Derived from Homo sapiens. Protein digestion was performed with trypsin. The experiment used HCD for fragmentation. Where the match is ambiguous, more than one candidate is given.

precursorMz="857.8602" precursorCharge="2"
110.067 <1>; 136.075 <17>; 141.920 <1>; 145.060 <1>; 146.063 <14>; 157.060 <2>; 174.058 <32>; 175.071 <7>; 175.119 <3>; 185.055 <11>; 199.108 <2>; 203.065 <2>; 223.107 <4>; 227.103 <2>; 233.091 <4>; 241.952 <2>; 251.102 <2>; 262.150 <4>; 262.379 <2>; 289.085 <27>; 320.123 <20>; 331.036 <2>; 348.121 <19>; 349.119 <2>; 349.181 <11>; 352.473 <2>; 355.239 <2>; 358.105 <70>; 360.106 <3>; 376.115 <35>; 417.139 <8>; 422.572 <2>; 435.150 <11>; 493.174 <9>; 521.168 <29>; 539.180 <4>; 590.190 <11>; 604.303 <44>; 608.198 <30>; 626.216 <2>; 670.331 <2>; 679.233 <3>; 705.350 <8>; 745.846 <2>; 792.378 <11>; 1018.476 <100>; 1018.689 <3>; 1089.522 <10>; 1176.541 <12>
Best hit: [+42.0106]-MDSYSAPESTPSASSR, high, 99%
Modifications: acetylation on the N-terminus
Elemental formula: C69H107N19O30S
Calculated mass: 1713.7152 Da
Share of listed intensity explained: 86%
Taxon: Homo sapiens
Measured neutral mass: 1713.706 Da
Order not shown by the fragments: P7-E8, P11-A13
Fragment ions: 1018.476 (y10), 358.105 (b3-H2O), 604.303 (y6), 376.115 (b3), 174.058 (b1), 608.198 (b5-H2O), 521.168 (b4-H2O), 289.085 (b2), 348.121 (a3), 136.075 (Imm-Y), 146.063 (a1), 1176.541 (y12), 349.181 (y3), 185.055 (int. DS-H2O), 792.378 (y8), 1089.522 (y11), 705.350 (y7), 175.071 (int. SS), 223.107 (int. SY-CO), 539.180 (b4), 233.091 (int. SY-H2O), 262.150 (y2), 175.119 (y1), 679.233 (b6-H2O), 626.216 (b5), 203.065 (int. DS), 227.103 (int. PE), 199.108 (int. TP), 251.102 (int. SY), 157.060 (int. SS-H2O)